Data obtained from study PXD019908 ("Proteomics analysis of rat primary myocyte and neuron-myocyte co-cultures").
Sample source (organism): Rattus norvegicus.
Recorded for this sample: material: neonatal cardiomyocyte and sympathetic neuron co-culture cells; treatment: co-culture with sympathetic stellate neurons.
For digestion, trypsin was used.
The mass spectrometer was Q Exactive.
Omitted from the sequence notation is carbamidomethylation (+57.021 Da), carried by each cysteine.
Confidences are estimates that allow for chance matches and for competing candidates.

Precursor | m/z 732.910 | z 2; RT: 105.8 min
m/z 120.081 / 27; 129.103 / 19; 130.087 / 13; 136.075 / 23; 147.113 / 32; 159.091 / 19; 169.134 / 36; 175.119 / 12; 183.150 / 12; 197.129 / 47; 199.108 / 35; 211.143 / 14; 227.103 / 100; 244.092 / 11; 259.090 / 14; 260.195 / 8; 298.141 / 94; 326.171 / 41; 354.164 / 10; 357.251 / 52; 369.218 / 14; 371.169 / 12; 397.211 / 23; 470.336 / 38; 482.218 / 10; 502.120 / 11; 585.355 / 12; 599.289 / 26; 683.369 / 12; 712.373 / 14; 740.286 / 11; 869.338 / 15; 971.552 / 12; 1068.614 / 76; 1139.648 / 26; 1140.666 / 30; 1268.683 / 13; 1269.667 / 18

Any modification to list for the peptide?
No, there is none to report.

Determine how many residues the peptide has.
It has 13 residues.

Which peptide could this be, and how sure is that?
VPEAPSWLDLPIK (99%)

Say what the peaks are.
227.103 (internal PE), 298.141 (internal PEA), 1068.614 (y9), 357.251 (y3), 197.129 (b2), 326.171 (b3), 470.336 (y4), 169.134 (a2), 199.108 (internal PE-CO), 147.113 (y1), 1139.648 (y10), 397.211 (b4), 159.091 (immonium W), 129.103 (y1-H2O), 211.143 (internal LP), 712.373 (internal PSWLDL), 130.087 (y1-NH3), 1268.683 (y11), 183.150 (internal LP-CO), 585.355 (y5), 971.552 (y8), 683.369 (y12^2), 260.195 (y2)

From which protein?
Antigen-presenting glycoprotein CD1d (Cd1d, Q63493), residues 153 to 165 (not unique: other genes encoding it, 1).

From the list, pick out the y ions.
y1, y2, y3, y4, y5, y8, y9, y10, y11 and y12.